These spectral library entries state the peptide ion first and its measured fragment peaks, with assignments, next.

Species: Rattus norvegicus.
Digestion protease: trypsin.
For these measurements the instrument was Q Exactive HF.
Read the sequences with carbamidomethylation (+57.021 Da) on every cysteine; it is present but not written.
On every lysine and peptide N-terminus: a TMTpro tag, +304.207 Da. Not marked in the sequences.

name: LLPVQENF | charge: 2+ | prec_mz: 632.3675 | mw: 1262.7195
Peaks
120.08 <212> <immonium F>
136.08 <21>
159.09 <25>
166.09 <61> <y1>
169.13 <60> <internal PV-CO>
173.13 <34>
175.12 <27>
197.13 <42> <internal PV>
200.07 <20>
213.09 <19>
214.16 <17>
221.09 <28>
226.08 <34> <internal EN-H2O>
230.11 <21> <internal QE-CO>
230.17 <22>
234.12 <15>
240.10 <24> <internal QE-H2O>
241.08 <57>
244.09 <18> <internal EN>
245.09 <19>
246.08 <55>
258.11 <55> <internal QE>
263.10 <60> <y2-NH3>
280.13 <42> <y2>
305.21 <47> <cleaved tag>
325.19 <74> <internal PVQ>
328.13 <57>
348.26 <17>
354.14 <18>
355.12 <47>
356.11 <17>
373.13 <30>
390.30 <80> <a1>
418.30 <385> <b1>
436.25 <16>
440.28 <20>
451.32 <41>
454.23 <21> <internal PVQE>
503.39 <45> <a2>
519.22 <17> <y4-H2O>
530.38 <24>
531.38 <999> <b2>
532.34 <23>
535.32 <28>
550.39 <16>
569.26 <20>
587.39 <15>
628.44 <143> <b3>
697.46 <20>
699.51 <108> <a4>
705.43 <23>
727.50 <377> <b4>
744.53 <17>
750.45 <29>
772.36 <16>
803.46 <27>
827.57 <17> <a5>
844.40 <14>
855.56 <72> <b5>
863.53 <14>
952.50 <15>
984.61 <22> <b6>
992.58 <18>
1099.63 <20>
Confidence: very strong

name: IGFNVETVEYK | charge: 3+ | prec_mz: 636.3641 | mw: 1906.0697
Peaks
110.07 <175>
120.08 <229> <immonium F>
136.08 <134> <immonium Y>
173.13 <75>
175.12 <38>
185.16 <40>
195.08 <34>
197.13 <32>
199.11 <40>
201.12 <62>
213.09 <54>
229.12 <44>
230.17 <161>
232.18 <34>
233.18 <69>
234.12 <32>
262.12 <34>
305.21 <171> <cleaved tag>
312.16 <59>
323.23 <172>
364.25 <46>
368.72 <33>
388.29 <92>
418.30 <196> <b1>
440.28 <37>
450.32 <52>
451.32 <794> <y1>
452.28 <65>
475.32 <274> <b2>
507.27 <353>
562.35 <44>
564.40 <40>
566.35 <35>
574.39 <358>
580.36 <154>
591.41 <53>
608.32 <285>
614.38 <304> <y2>
618.31 <33>
618.39 <51>
619.37 <113>
622.39 <163> <b3>
677.42 <909>
702.45 <999>
708.44 <33> <a4>
725.42 <56> <y3-H2O>
736.43 <668> <b4>
773.52 <40>
792.44 <117>
801.52 <652>
807.50 <50> <a5>
835.50 <256> <b5>
842.49 <49> <y4>
893.49 <111>
900.58 <260>
943.54 <49> <y5>
964.54 <109> <b6>
1006.58 <43>
1043.55 <40>
1047.58 <137> <b7-H2O>
1065.59 <55> <b7>
1478.82 <45>
1485.84 <201>
1831.94 <45>
Confidence: very strong